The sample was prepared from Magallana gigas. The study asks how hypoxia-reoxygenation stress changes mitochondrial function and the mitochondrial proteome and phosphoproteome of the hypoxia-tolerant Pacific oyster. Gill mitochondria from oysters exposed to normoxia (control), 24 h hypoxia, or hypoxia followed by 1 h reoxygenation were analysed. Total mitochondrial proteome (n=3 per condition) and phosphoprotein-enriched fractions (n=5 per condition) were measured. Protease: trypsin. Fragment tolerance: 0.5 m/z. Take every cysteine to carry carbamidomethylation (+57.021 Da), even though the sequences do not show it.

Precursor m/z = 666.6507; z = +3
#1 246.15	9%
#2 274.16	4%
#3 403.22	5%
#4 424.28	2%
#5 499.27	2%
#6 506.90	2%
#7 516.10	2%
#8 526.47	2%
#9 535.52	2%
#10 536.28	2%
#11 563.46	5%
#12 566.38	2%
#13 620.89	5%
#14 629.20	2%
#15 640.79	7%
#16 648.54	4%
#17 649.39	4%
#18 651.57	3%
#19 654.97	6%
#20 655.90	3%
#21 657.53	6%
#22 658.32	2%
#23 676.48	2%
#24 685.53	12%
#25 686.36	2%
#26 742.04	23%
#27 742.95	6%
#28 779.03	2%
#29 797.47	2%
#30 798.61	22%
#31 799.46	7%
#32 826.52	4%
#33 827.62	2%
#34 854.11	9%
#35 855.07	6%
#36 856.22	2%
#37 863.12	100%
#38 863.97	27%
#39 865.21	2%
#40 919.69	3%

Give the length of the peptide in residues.
16 residues.

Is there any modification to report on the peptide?
No reportable modification.

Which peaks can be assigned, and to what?
y3: 424.28
y8^2+: 506.90
y9^2+: 563.46
y10^2+: 620.89
y11^2+: 685.53
y12^2+: 742.04
y13^2+: 798.61
y14^2+: 863.12
y15^2+: 919.69
b2: 274.16
b3: 403.22
y14-H2O^2+: 854.11
a2: 246.15

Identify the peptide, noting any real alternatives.
CIELIEDLTEDKDNYK - 99%